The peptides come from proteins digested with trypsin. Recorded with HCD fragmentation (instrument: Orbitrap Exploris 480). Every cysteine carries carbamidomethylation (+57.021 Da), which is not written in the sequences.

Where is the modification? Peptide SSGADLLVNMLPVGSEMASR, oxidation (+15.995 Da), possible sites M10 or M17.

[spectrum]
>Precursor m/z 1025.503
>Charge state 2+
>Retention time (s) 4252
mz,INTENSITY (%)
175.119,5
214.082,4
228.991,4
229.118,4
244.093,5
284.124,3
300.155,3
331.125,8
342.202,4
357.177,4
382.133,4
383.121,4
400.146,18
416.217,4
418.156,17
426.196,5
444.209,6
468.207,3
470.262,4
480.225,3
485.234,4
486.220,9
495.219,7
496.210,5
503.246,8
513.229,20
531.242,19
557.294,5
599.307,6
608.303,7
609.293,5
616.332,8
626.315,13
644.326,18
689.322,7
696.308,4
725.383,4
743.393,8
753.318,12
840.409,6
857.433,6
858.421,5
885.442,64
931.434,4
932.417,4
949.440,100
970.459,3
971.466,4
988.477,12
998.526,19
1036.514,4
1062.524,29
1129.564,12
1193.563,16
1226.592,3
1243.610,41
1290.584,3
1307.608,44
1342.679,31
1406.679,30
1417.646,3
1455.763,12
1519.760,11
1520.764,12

y_7 at 753.318, y_9 at 949.440 and y_10 at 1062.524 will fit M17 but will not fit M10. The residue carrying it is M17: SSGADLLVNMLPVGSEM(ox)ASR.

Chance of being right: 99%
Identified fragments: 175.119 y_1, 214.082 b_3-H2O, 229.118 int(DL), 244.093 int(GAD), 300.155 int(ADL), 331.125 int(SGAD), 342.202 int(DLL), 357.177 int(GADL), 400.146 b_5-H2O, 418.156 b_5, 480.225 y_4, 503.246 a_6, 513.229 b_6-H2O, 531.242 b_6, 616.332 a_7, 626.315 b_7-H2O, 644.326 b_7, 689.322 y_7-CH4SO, 725.383 b_8-H2O, 743.393 b_8, 753.318 y_7, 840.409 b_9-NH3, 857.433 b_9, 885.442 y_9-CH4SO, 931.434 y_9-H2O, 932.417 y_9-NH3, 949.440 y_9, 970.459 b_10-H2O, 971.466 b_10-H2O iso1, 988.477 b_10, 998.526 y_10-CH4SO, 1062.524 y_10, 1129.564 y_11-CH4SO, 1193.563 y_11, 1243.610 y_12-CH4SO, 1290.584 y_12-NH3, 1307.608 y_12, 1342.679 y_13-CH4SO, 1406.679 y_13, 1455.763 y_14-CH4SO, 1519.760 y_14, 1520.764 y_14 iso1